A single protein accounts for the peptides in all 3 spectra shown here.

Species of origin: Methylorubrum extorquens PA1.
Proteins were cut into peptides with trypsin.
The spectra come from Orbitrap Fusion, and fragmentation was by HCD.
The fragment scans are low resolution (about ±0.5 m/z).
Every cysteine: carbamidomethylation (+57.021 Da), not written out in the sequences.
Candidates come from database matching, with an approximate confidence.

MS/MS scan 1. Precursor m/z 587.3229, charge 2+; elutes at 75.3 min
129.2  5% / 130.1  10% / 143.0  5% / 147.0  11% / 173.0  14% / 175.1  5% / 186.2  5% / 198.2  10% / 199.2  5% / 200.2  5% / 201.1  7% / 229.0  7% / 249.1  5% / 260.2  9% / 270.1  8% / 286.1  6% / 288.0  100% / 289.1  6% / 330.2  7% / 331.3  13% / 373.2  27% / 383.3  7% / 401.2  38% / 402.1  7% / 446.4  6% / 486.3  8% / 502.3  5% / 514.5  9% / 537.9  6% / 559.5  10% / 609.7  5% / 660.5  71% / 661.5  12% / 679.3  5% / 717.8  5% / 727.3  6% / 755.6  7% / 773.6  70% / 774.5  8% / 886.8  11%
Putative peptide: DGDIITLDAIK
Confidence in the match: 0.99
Alternative assignments: none found
What each peak is:
129.2  5% "y1-H2O" / 130.1  10% "y1-NH3" / 143.0  5% "none" / 147.0  11% "y1" / 173.0  14% "b2" / 175.1  5% "none" / 186.2  5% "none" / 198.2  10% "none" / 199.2  5% "none" / 200.2  5% "none" / 201.1  7% "none" / 229.0  7% "none" / 249.1  5% "none" / 260.2  9% "y2 or a3" / 270.1  8% "b3-H2O" / 286.1  6% "none" / 288.0  100% "b3" / 289.1  6% "none" / 330.2  7% "none" / 331.3  13% "y3" / 373.2  27% "a4" / 383.3  7% "b4-H2O" / 401.2  38% "b4" / 402.1  7% "b4 13C" / 446.4  6% "y4" / 486.3  8% "a5" / 502.3  5% "none" / 514.5  9% "none" / 537.9  6% "none" / 559.5  10% "y5" / 609.7  5% "none" / 660.5  71% "y6" / 661.5  12% "y6 13C" / 679.3  5% "none" / 717.8  5% "none" / 727.3  6% "none" / 755.6  7% "y7-H2O" / 773.6  70% "y7" / 774.5  8% "y7 13C" / 886.8  11% "y8"

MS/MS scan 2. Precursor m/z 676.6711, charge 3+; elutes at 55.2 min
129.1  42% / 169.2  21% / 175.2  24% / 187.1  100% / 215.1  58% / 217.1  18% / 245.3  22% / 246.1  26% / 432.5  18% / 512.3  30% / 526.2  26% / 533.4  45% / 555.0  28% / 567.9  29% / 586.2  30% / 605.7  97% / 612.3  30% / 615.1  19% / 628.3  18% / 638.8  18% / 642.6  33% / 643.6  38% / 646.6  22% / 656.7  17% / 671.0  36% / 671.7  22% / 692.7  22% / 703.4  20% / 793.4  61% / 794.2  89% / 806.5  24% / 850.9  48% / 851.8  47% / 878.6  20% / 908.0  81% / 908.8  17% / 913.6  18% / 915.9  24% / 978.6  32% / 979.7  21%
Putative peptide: TLLDHGYLHGDCLTVTGR
Confidence in the match: 0.99
Alternative assignments: none found
What each peak is:
129.1  42% "none" / 169.2  21% "none" / 175.2  24% "y1" / 187.1  100% "a2" / 215.1  58% "b2" / 217.1  18% "none" / 245.3  22% "none" / 246.1  26% "none" / 432.5  18% "none" / 512.3  30% "none" / 526.2  26% "b9++" / 533.4  45% "y5" / 555.0  28% "none" / 567.9  29% "y15+++" / 586.2  30% "none" / 605.7  97% "y16+++" / 612.3  30% "none" / 615.1  19% "y11++" / 628.3  18% "none" / 638.8  18% "none" / 642.6  33% "none" / 643.6  38% "none" / 646.6  22% "none" / 656.7  17% "none" / 671.0  36% "parent-H2O+++" / 671.7  22% "none" / 692.7  22% "none" / 703.4  20% "none" / 793.4  61% "y14++" / 794.2  89% "none" / 806.5  24% "y7" / 850.9  48% "y15++" / 851.8  47% "none" / 878.6  20% "none" / 908.0  81% "none" / 908.8  17% "none" / 913.6  18% "b8" / 915.9  24% "none" / 978.6  32% "y9" / 979.7  21% "y9 13C"

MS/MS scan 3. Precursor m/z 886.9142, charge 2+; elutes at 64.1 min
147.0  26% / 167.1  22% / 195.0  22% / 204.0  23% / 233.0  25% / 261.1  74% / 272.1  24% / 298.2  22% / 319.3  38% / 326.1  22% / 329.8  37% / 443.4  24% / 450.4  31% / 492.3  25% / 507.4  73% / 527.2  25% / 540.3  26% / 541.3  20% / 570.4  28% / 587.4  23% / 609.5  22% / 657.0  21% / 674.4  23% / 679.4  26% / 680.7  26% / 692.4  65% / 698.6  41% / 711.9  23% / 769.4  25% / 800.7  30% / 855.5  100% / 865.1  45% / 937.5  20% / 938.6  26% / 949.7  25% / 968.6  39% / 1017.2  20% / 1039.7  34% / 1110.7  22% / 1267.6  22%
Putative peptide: EMLSTTAALYGQGMGDK
Confidence in the match: 0.99
Alternative assignments: none found
What each peak is:
147.0  26% "y1" / 167.1  22% "none" / 195.0  22% "none" / 204.0  23% "none" / 233.0  25% "none" / 261.1  74% "b2" / 272.1  24% "none" / 298.2  22% "none" / 319.3  38% "y3" / 326.1  22% "none" / 329.8  37% "none" / 443.4  24% "b4-H2O" / 450.4  31% "y4" / 492.3  25% "none" / 507.4  73% "y5" / 527.2  25% "none" / 540.3  26% "none" / 541.3  20% "none" / 570.4  28% "none" / 587.4  23% "none" / 609.5  22% "none" / 657.0  21% "y13++" / 674.4  23% "y7-H2O" / 679.4  26% "none" / 680.7  26% "none" / 692.4  65% "y7" / 698.6  41% "none" / 711.9  23% "none" / 769.4  25% "none" / 800.7  30% "none" / 855.5  100% "y8" / 865.1  45% "none" / 937.5  20% "none" / 938.6  26% "none" / 949.7  25% "none" / 968.6  39% "y9" / 1017.2  20% "none" / 1039.7  34% "y10" / 1110.7  22% "y11" / 1267.6  22% "none"

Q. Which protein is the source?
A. Dihydroxy-acid dehydratase (ilvD, A0A1P8QVI2).

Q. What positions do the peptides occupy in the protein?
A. TLLDHGYLHGDCLTVTGR (336-353), EMLSTTAALYGQGMGDK (453-469), DGDIITLDAIK (505-515).

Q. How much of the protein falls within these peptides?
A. 46 of 576 residues covered (8%).